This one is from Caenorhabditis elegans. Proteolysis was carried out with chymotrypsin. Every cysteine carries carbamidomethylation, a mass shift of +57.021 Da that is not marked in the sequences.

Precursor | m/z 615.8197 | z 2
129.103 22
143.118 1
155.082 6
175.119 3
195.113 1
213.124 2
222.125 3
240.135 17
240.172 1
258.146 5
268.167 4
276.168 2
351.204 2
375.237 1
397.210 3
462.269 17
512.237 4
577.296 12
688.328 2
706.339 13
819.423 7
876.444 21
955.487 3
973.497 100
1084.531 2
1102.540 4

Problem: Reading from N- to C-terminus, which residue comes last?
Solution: Arginine, R.

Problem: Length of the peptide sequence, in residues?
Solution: 11 residues in total.

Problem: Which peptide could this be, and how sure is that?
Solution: KEPGLEDSVTR [99%]

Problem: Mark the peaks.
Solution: y9 at 973.50, y8 at 876.44, y4 at 462.27, b2-H2O at 240.14, y6 at 706.34, y5 at 577.30, y7 at 819.42, internal-PG at 155.08, b2 at 258.15, y10 at 1102.54, internal-PGLED at 512.24, internal-PGL at 268.17, y1 at 175.12, internal-EPGL at 397.21, y10-H2O at 1084.53, y2 at 276.17, y6-H2O at 688.33, y3 at 375.24

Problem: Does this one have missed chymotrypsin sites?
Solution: Uncut after L5; total 1.

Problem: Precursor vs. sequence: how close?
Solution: -0.3 ppm, based on a calculated m/z of 615.8199.